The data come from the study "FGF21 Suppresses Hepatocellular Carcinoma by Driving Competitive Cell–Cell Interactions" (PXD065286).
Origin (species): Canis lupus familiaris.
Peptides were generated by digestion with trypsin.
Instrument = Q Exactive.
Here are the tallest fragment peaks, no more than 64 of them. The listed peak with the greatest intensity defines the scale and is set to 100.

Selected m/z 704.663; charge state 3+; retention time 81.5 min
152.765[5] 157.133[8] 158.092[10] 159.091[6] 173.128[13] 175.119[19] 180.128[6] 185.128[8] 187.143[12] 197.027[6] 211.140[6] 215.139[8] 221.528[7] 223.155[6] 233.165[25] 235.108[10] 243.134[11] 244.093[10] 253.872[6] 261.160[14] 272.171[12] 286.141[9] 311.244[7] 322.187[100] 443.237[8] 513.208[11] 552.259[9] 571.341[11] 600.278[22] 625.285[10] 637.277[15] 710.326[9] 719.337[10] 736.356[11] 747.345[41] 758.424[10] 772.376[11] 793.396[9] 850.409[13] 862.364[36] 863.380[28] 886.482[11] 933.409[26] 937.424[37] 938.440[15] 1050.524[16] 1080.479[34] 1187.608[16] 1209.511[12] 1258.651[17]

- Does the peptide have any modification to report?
  Modifications to report: none.

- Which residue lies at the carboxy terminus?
  Arginine (R).

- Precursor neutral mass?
  That works out to 2110.967 Da: (m/z − 1.00728) × 3.

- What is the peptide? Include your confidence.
  LFTDGNAALEFADFYDFR - 99%

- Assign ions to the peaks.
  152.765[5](?) 157.133[8](internal-AL-CO) 158.092[10](y1-NH3+) 159.091[6](?) 173.128[13](?) 175.119[19](y1+) 180.128[6](?) 185.128[8](internal-AL) 187.143[12](?) 197.027[6](?) 211.140[6](?) 215.139[8](internal-LE-CO) 221.528[7](?) 223.155[6](?) 233.165[25](a2+) 235.108[10](?) 243.134[11](internal-LE) 244.093[10](?) 253.872[6](?) 261.160[14](b2+) 272.171[12](?) 286.141[9](?) 311.244[7](?) 322.187[100](y2+) 443.237[8](?) 513.208[11](?) 552.259[9](?) 571.341[11](?) 600.278[22](y4+) 625.285[10](?) 637.277[15](?) 710.326[9](?) 719.337[10](b7+) 736.356[11](?) 747.345[41](y5+) 758.424[10](?) 772.376[11](?) 793.396[9](?) 850.409[13](?) 862.364[36](?) 863.380[28](?) 886.482[11](?) 933.409[26](y7+) 937.424[37](?) 938.440[15](?) 1050.524[16](?) 1080.479[34](y8+) 1187.608[16](?) 1209.511[12](y9+) 1258.651[17](?)

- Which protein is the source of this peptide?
  Zinc finger protein 622 (A0A8C0ND76), residues 977 to 994 (not unique: other genes encoding it, 4).

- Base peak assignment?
  Ion y2+ is the peak at m/z 322.187: the last 2 residues (FR), charge 1+.